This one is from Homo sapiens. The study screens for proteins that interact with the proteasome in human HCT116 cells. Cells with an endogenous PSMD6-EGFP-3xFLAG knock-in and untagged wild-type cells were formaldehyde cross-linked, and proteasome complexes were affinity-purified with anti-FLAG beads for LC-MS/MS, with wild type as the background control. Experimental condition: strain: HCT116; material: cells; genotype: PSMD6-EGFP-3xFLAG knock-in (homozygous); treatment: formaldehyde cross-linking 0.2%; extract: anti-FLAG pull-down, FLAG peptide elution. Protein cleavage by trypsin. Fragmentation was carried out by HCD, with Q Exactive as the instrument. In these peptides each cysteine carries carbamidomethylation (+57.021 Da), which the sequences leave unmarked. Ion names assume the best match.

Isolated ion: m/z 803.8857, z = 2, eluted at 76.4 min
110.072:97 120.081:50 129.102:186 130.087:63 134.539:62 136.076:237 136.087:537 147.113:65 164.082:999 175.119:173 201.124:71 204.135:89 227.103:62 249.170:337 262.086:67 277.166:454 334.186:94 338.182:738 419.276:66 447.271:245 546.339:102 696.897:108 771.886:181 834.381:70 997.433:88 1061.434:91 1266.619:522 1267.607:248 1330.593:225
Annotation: 110.072 immonium H, 136.076 immonium Y, 136.087 a1, 164.082 b1, 175.119 y1, 249.170 a2, 262.086 int. GM(+15.99)G, 277.166 b2, 334.186 b3, 338.182 y2, 419.276 a4, 447.271 b4, 546.339 b5, 771.886 prec-CH4SO 2+, 997.433 y9-CH4SO, 1061.434 y9
Peptide matches: {"(+26.02)-HIGLVYSGM(+15.99)GPDYR": 0.80}
Observed mass: 1605.757 Da